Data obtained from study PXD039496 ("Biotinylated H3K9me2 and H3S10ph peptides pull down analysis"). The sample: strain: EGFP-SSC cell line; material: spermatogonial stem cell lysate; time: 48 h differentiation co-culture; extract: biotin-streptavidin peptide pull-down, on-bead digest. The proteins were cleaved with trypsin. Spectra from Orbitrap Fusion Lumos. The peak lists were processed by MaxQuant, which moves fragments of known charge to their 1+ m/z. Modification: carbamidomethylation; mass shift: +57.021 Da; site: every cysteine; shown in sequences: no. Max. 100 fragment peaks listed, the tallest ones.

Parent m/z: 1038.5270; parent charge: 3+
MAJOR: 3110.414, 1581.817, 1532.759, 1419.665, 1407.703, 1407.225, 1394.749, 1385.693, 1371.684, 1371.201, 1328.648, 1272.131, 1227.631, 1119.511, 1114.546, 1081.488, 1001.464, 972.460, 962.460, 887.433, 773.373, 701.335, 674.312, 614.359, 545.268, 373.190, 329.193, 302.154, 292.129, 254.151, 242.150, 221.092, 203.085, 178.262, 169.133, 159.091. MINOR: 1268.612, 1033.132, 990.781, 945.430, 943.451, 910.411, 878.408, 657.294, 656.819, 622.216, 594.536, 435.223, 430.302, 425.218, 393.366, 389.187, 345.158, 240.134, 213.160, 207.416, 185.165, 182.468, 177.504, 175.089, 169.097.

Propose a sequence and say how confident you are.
{"MAVAAQEGDAHPLGALPVGTLINNVESEPGR": "99%"}

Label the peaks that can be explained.
175.089	a2
203.085	b2
242.150	int. AVA
254.151	int. PVG
302.154	b3
329.193	y3
373.190	b4
545.268	y5
657.294	y6-NH3
674.312	y6
701.335	b7
773.373	y7
887.433	y8
1001.464	y9
1081.488	b11
1114.546	y10
1227.631	y11
1328.648	b27²⁺
1371.201	y27²⁺
1385.693	y13
1419.665	b15
1532.759	b16
1581.817	y15

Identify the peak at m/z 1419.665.
m/z 1419.665: b15, the first 15 residues (MAVAAQEGDAHPLGA), charge 1+.

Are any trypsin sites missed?
Zero.

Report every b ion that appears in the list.
b2, b3, b4, b7, b11, b15, b16 and b27.

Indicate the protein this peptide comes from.
Large ribosomal subunit protein uL2m (Mrpl2, Q9D773), residues 173 to 203.